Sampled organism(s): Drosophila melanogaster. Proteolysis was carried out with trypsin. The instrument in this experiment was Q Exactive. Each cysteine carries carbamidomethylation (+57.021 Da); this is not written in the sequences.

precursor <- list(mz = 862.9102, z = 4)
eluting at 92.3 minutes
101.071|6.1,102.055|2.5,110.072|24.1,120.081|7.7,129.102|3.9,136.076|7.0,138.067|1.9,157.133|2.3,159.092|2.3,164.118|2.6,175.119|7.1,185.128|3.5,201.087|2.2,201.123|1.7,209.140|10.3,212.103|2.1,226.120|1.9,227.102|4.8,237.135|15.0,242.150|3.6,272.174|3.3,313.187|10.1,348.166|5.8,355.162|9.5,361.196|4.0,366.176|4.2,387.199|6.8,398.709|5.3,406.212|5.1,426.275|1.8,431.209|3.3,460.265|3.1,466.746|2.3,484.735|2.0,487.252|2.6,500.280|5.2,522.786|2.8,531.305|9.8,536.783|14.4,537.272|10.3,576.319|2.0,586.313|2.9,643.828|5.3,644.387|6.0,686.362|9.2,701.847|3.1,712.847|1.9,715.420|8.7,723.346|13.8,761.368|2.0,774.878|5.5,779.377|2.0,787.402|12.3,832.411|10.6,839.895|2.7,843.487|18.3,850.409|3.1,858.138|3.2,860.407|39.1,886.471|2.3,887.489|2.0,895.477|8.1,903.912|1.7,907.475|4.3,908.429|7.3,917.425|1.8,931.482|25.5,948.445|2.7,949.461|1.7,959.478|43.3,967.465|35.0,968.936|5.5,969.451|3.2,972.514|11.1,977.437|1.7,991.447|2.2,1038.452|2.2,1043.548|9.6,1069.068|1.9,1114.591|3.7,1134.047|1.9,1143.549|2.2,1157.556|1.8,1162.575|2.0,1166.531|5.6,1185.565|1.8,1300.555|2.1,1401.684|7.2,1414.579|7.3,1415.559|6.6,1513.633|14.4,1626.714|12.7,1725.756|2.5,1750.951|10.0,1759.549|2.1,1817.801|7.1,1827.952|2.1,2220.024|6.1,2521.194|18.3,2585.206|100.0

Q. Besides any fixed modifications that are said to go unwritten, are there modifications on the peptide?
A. No, nothing to report.

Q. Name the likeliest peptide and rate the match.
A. ALQLQGMYEVHVDSMDYPEQAAEGAALAVWR
Assignment confidence: very high, 99%
Runners-up: n/a

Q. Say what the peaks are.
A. 101.071 [imm(Q)], 102.055 [imm(E)], 110.072 [imm(H)], 136.076 [imm(Y)], 157.133 [a2], 159.092 [imm(W)], 175.119 [y1], 185.128 [b2], 313.187 [b3], 361.196 [y2], 426.275 [b4], 460.265 [y3], 531.305 [y4], 644.387 [y5], 686.362 [y13++], 715.420 [y6], 843.487 [y8], 972.514 [y9], 1043.548 [y10], 1114.591 [y11], 1817.801 [b16]

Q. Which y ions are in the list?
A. y1, y2, y3, y4, y5, y6, y8, y9, y10, y11 and y13.

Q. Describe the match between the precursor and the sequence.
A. The computed m/z is 862.9130; the error is therefore -3.2 ppm.

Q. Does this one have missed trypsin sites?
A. None present.

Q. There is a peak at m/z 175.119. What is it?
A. The ion at m/z 175.119 is y1, corresponding to the last residue (R), charge 1+.